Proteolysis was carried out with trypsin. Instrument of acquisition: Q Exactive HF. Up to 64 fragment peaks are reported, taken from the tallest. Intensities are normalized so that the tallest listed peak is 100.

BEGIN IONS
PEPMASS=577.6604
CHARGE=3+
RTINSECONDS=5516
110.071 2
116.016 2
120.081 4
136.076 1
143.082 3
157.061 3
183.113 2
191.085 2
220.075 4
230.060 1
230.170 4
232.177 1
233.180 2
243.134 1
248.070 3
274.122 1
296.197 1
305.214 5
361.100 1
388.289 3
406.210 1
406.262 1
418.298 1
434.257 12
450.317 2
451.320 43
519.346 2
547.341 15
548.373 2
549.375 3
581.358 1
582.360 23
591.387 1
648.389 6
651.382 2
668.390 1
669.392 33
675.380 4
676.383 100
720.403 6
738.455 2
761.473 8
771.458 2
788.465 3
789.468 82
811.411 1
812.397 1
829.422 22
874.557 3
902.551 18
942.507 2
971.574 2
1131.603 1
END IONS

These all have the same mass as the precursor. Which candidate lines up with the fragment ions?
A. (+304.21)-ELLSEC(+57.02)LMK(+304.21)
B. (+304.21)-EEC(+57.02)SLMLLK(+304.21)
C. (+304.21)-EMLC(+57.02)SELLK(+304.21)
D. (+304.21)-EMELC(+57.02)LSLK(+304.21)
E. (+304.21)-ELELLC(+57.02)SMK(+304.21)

(+304.21)-ELELLC(+57.02)SMK(+304.21), labeled E. How many b and y ions match? 4 for A, 2 for B, 2 for C, 2 for D and 10 for E.

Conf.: 0.99
Identified fragments: 220.075 -> int(C(+57.02)S-CO) | 230.060 -> int(C(+57.02)S-H2O) | 243.134 -> int(LE) | 248.070 -> int(C(+57.02)S) | 274.122 -> int(LC(+57.02)) | 305.214 -> tag ion | 406.210 -> y4-H2O++ | 406.262 -> a1+ | 434.257 -> b1+ | 451.320 -> y1+ | 519.346 -> a2+ | 547.341 -> b2+ | 582.360 -> y2+ | 648.389 -> a3+ | 651.382 -> y3-H2O+ | 669.392 -> y3+ | 676.383 -> b3+ | 761.473 -> a4+ | 771.458 -> b4-H2O+ | 789.468 -> b4+ | 811.411 -> y4-H2O+ | 812.397 -> y4-NH3+ | 829.422 -> y4+ | 874.557 -> a5+ | 902.551 -> b5+ | 942.507 -> y5+ | 1131.603 -> b7-H2O+